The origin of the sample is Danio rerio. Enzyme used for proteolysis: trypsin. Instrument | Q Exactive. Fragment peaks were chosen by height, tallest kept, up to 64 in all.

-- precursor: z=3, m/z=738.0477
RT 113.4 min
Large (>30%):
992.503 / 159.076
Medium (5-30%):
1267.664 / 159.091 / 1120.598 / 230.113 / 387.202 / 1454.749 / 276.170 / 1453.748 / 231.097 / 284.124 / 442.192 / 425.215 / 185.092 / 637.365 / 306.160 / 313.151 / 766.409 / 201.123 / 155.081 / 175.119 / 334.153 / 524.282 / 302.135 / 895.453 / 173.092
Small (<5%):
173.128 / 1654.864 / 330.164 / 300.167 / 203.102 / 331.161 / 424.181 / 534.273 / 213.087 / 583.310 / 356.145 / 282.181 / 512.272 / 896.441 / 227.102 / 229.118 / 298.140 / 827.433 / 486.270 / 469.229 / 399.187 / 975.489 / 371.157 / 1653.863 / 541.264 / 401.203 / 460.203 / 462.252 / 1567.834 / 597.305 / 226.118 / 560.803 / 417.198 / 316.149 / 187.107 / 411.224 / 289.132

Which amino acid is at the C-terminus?
R, that is, arginine.

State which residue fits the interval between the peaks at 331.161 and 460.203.
The separation is 129.042, consistent with glutamate (E) at residue mass 129.043.

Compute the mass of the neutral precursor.
2211.121 Da, the result of (m/z minus 1.00728) times 3.

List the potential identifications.
SAATEVSLWFKPEELVSYR (99%)

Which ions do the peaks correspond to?
* 992.503 = y8
* 159.076 = b2
* 1267.664 = y10
* 159.091 = imm W
* 1120.598 = y9
* 230.113 = b3
* 387.202 = int SLW
* 1454.749 = y11 M+1
* 276.170 = int FK
* 1453.748 = y11
* 231.097 = int TE
* 284.124 = int ATE-18
* 442.192 = b5-18
* 425.215 = y3
* 637.365 = y5
* 306.160 = int WF-28
* 313.151 = b4-18
* 766.409 = y6
* 201.123 = int SL
* 155.081 = int AT-18
* 175.119 = y1
* 334.153 = int WF
* 524.282 = y4
* 302.135 = int ATE
* 895.453 = y7
* 173.092 = int AT
* 173.128 = int SL-28
* 1654.864 = y13 M+1
* 330.164 = int TEV
* 203.102 = int TE-28
* 331.161 = b4
* 534.273 = int SLWF
* 213.087 = int TE-18
* 356.145 = int PEE
* 227.102 = int PE
* 229.118 = int EV
* 298.140 = int EVS-18
* 827.433 = y13^2+
* 486.270 = int VSLW
* 469.229 = int PEEL
* 1653.863 = y13
* 541.264 = b6-18
* 401.203 = int ATEV
* 460.203 = b5
* 462.252 = int WFK
* 560.803 = y9^2+
* 417.198 = int TEVS
* 316.149 = int EVS
* 187.107 = int VS